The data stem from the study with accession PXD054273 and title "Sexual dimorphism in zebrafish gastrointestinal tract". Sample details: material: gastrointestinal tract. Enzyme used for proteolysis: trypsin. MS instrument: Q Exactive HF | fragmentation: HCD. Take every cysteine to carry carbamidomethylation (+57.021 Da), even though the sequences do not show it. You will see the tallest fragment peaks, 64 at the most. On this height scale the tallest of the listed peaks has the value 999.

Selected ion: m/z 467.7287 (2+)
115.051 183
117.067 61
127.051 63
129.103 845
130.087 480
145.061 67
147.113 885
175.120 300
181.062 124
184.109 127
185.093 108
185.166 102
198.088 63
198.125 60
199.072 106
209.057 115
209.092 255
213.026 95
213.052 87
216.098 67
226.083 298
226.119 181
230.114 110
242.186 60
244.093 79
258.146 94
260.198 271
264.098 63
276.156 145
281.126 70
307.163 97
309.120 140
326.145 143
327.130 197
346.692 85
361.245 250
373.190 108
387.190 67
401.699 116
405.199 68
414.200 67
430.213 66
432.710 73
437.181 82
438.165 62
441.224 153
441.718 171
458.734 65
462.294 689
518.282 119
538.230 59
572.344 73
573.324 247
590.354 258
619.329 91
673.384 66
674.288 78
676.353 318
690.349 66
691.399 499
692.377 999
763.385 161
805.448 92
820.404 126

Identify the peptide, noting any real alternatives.
GGGSGTLEEK - 99%

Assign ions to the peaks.
| m/z | ion |
|---|---|
| 115.051 | b2 |
| 129.103 | y1-H2O |
| 130.087 | y1-NH3 |
| 147.113 | y1 |
| 258.146 | y2-H2O |
| 276.156 | y2 |
| 373.190 | y7-H2O++ |
| 387.190 | y3-H2O |
| 401.699 | y8-H2O++ |
| 405.199 | y3 |
| 430.213 | y9-H2O++ |
| 518.282 | y4 |
| 619.329 | y5 |
| 676.353 | y6 |
| 763.385 | y7 |
| 820.404 | y8 |

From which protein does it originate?
Bri3-binding protein (bri3bp, A2CEA9), residues 197 to 206.